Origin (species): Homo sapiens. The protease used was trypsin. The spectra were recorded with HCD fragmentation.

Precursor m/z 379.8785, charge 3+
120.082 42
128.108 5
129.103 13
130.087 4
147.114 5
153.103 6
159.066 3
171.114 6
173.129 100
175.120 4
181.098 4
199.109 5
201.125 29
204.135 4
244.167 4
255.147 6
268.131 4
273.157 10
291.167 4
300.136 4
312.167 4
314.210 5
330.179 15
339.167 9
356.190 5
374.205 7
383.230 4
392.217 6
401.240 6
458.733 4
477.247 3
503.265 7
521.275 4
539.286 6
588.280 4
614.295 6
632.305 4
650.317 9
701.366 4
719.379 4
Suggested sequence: SLLSPTFTSGK
Assignment confidence: high
Calculated mass: 1136.6077 Da
Precursor mass error: +5.2 ppm
Explained intensity: 71%
Stretches of unproven order: S1-L2, P5-T6
Labelled peaks:
120.082  imm. F
129.103  y1-H2O
130.087  y1-NH3
147.114  y1
171.114  PT-CO internal
173.129  a2
181.098  PT-H2O internal
199.109  PT internal
201.125  b2
204.135  y2
273.157  y3-H2O
291.167  y3
314.210  b3
374.205  parent-NH3+++
383.230  b4-H2O
392.217  y4
401.240  b4
521.275  y5-H2O
539.286  y5
719.379  y7-H2O